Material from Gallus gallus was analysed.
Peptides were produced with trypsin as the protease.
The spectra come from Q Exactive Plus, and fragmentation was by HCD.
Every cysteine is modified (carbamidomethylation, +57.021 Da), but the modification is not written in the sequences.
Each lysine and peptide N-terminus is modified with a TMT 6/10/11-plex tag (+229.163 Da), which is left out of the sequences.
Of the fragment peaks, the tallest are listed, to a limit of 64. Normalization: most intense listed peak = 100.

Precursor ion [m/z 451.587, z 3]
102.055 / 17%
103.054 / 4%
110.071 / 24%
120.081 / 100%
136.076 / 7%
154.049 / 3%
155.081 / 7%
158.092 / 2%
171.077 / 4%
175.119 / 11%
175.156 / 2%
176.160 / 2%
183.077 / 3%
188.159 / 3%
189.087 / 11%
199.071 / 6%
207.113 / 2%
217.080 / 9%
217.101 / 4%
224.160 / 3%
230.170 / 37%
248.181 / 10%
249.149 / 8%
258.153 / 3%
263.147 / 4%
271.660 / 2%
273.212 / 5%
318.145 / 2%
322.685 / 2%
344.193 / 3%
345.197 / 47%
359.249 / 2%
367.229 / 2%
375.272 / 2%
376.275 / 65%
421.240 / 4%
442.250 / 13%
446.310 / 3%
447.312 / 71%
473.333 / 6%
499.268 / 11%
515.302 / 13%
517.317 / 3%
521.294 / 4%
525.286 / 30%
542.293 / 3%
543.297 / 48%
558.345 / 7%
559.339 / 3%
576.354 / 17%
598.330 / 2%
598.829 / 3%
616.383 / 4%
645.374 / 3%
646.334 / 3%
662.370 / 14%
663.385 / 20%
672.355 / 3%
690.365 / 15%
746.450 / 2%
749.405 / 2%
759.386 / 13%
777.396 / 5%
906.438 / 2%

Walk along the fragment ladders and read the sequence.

The 3+ precursor ion, m/z 451.587, has neutral mass 1351.739 Da.

Starting from water plus a proton (19.018), the y series reads from the C-terminus:
y1 376.275: +357.257 = K(+229.16)
y2 447.312: +71.037 = A
y3 576.354: +129.042 = E
y4 663.385: +87.031 = S
From the last y ion up to MH+: 689.36 = a gap, not read here

Beginning at a proton (1.007), read the b ions from the N-terminus:
b1 345.197: +344.190 = D with the terminal +229.16
b2 442.250: +97.053 = P
b3 543.297: +101.047 = T
b4 690.365: +147.068 = F
b5 777.396: +87.031 = S
b6 906.438: +129.042 = E
From the last b ion to the whole peptide (MH+, less water): 428.30 = a mass that would fit A + K(+229.16)

The peptide matched here is DPTFSEAK; its mass is calculated as 1351.739 Da.

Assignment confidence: very high, 99%
Explained peaks:
  102.055 imm(E)
  120.081 imm(F)
  189.087 SE-CO internal
  199.071 SE-H2O internal
  217.080 SE internal
  224.160 y2++
  230.170 tag ion
  345.197 b1
  359.249 y1-NH3
  376.275 y1
  442.250 b2
  447.312 y2
  515.302 a3
  525.286 b3-H2O
  543.297 b3
  558.345 y3-H2O
  576.354 y3
  645.374 y4-H2O
  662.370 a4
  663.385 y4
  672.355 b4-H2O
  690.365 b4
  749.405 a5
  759.386 b5-H2O
  777.396 b5
  906.438 b6